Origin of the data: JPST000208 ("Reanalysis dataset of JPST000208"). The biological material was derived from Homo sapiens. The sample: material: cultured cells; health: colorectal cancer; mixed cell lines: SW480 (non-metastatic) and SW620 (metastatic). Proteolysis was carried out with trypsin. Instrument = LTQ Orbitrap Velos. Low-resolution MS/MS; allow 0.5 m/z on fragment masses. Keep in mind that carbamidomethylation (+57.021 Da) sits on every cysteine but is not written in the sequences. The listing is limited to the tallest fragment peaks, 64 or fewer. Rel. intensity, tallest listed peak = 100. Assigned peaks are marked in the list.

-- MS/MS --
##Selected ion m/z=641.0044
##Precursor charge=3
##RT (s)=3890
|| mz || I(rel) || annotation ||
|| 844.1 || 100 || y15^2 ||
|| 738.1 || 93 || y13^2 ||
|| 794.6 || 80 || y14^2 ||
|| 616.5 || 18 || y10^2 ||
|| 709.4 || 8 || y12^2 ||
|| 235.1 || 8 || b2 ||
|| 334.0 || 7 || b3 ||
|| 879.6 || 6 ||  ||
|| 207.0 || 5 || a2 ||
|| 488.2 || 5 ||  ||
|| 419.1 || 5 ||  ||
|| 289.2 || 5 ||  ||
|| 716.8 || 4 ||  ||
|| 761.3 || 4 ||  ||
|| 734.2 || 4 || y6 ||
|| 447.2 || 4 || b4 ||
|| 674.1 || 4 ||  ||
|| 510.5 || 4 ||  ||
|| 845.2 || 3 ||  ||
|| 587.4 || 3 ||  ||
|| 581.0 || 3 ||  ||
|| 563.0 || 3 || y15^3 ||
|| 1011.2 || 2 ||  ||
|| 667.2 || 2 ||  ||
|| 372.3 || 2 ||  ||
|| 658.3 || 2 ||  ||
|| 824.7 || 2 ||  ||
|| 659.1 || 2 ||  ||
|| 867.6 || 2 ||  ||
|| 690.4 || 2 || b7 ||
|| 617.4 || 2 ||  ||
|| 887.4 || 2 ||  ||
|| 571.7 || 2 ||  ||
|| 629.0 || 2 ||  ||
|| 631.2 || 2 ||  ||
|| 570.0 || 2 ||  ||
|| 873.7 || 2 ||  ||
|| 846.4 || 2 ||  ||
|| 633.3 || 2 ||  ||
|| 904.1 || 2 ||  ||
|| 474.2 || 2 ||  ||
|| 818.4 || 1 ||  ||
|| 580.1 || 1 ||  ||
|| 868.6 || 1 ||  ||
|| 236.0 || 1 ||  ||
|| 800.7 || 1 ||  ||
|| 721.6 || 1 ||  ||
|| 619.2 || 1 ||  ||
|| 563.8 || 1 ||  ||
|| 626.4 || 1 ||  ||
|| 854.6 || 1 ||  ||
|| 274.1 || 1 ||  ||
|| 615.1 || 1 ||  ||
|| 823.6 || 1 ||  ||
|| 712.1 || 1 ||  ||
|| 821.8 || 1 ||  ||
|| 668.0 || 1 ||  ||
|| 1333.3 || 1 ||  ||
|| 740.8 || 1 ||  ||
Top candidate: YAVIGADLRDLSELEEK
Confidence: 99%
Mods: none | Molecular formula: C84H137N21O30 | Cleavages seen: 6 of 16 | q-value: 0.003 | From protein: Leucine carboxyl methyltransferase 1 (LCMT1, Q9UIC8) | Residues: 165-181 | Neutral mass: 1919.991 Da | Residues the ladder does not order: Y1-A2, A6-D7, L8-L11, S12-K17